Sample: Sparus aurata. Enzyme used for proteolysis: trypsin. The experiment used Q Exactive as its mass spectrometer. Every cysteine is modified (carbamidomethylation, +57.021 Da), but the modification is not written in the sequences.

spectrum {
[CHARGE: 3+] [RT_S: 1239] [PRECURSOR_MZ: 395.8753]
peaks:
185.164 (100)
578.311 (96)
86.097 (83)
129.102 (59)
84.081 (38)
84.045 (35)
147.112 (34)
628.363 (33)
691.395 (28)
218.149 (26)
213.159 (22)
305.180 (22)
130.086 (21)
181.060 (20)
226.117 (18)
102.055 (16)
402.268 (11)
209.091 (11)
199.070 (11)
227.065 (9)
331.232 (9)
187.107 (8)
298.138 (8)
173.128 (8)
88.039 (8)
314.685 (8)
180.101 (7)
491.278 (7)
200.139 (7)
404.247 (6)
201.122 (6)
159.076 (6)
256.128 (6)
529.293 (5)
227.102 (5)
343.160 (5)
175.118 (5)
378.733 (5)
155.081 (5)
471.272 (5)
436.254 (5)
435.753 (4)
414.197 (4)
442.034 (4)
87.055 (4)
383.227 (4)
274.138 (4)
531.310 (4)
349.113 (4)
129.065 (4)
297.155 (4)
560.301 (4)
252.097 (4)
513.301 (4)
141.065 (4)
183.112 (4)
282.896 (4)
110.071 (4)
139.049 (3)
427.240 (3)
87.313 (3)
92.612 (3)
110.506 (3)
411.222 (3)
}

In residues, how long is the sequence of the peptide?
11 amino acid residues.

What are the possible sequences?
EDANKPEALAK
Confidence in the match: firm, 99%
Not ruled out: none

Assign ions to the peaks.
84.045 [E-H2O immonium], 84.081 [K-NH3 immonium], 86.097 [L/I immonium], 87.055 [N immonium], 88.039 [D immonium], 102.055 [a1+], 129.102 [y1-H2O+], 130.086 [y1-NH3+], 147.112 [y1+], 200.139 [y2-H2O+], 201.122 [y2-NH3+], 218.149 [y2+], 227.065 [b2-H2O+], 298.138 [PEA internal], 314.685 [y6++], 331.232 [y3+], 378.733 [y7++], 402.268 [y4+], 411.222 [PEAL internal], 427.240 [y8-NH3++], 435.753 [y8++], 436.254 [y8++ isotope], 471.272 [y9++], 513.301 [y5-H2O+], 531.310 [y5+], 628.363 [y6+]
Another precursor seems to contribute: VLSSVSAK (2+), giving 213.159 [b2+], 305.180 [y3+], 404.247 [y4+], 491.278 [y5+], 578.311 [y6+], 691.395 [y7+]